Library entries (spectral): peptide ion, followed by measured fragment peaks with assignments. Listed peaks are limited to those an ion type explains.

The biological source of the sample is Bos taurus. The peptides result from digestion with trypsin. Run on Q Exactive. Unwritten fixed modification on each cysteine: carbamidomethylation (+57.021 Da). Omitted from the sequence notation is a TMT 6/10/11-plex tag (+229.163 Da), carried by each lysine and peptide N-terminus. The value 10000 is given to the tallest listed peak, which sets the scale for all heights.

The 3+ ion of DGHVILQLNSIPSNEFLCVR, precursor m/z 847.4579
1435.7002/939 y12
1121.5400/10000 y9
1104.5198/779 y9-NH3
1024.4819/772 y8
992.5688/1203 b7
864.5176/2219 b6
751.4301/3062 b5
694.3661/1010 y5
644.8636/1437 b10-H2O++
638.3450/3601 b4
610.3501/1420 b9++
553.3320/1310 b8++
539.2755/4426 b3
496.7897/5586 b7++
432.7596/3218 b6++
428.1761/804 internal PSNE
376.2178/5190 b5++
319.6764/5830 b4++
299.1369/840 internal PSN
270.1424/2910 b3++
242.1491/1541 internal LQ
230.1700/5044 cleaved tag
201.1231/768 internal SI
175.1188/2175 y1
133.0428/1599 immonium C(cam)
120.0806/2605 immonium F
110.0711/2754 immonium H
101.0707/1517 immonium Q
Match probability: 99%

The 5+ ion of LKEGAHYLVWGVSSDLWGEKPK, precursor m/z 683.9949
974.0377/1714 y13++
880.9982/3090 y12++
802.9536/3920 y10++
759.4354/1353 y9++
735.4446/3298 b9++
685.9126/3536 b8++
658.4089/3803 y7++
629.3693/4304 b7++
601.8661/3258 y6++
571.6680/3695 b11+++
547.8393/7551 b6++
508.8289/2540 y5++
479.3074/2562 b5++
473.3282/9372 y2
457.6104/1980 b8+++
419.9154/3101 b7+++
376.2748/6728 y1
365.5617/3521 b6+++
230.1696/8111 cleaved tag
159.0912/6320 immonium W
136.0753/10000 immonium Y
110.0708/5497 immonium H
Match probability: 99%

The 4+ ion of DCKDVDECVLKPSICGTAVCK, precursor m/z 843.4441
1321.6831/1498 y10
1026.0559/755 y14++
790.3832/704 b9++
740.8470/722 b8++
684.0390/1080 b11+++
635.3739/718 y3
596.3086/2423 b6++
536.3053/1209 y2
489.2591/1937 b4++
376.2758/3156 y1
345.1971/716 b1
230.1702/10000 cleaved tag
Match probability: 99%

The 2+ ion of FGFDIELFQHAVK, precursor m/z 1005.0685
1633.8572/696 b12
1326.6912/1415 b9
1313.7662/800 y9
1198.6384/892 b8
1051.5668/1211 b7
996.5585/590 parent-NH3++
958.5649/703 y6
938.4827/2297 b6
809.4399/871 b5
696.3540/3826 b4
683.4395/1621 y4
546.3798/2028 y3
475.3434/1858 y2
434.2589/608 b2
377.2381/2306 b1
376.2752/4952 y1
349.2434/1325 a1
230.1698/10000 cleaved tag
120.0803/1913 immonium F
110.0710/2534 immonium H
101.0708/609 immonium Q
Match probability: 99%

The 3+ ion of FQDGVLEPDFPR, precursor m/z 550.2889
889.4960/1171 b6
873.4444/1918 y7
776.4134/6914 b5
760.3622/1836 y6
748.4186/4172 a5
677.3444/10000 b4
631.3188/9160 y5
620.3238/4133 b3
534.2673/2173 y4
505.2950/1743 b2
419.2397/8027 y3
377.2385/1995 b1
316.1636/3323 y5++
272.1715/2949 y2
255.1448/4128 y2-NH3
243.1335/1353 internal LE
230.1699/3843 cleaved tag
215.1391/1643 internal LE-CO
213.0869/2583 internal PD
185.0913/817 internal PD-CO
175.1187/3350 y1
120.0806/5703 immonium F
102.0547/2416 immonium E
Match probability: 99%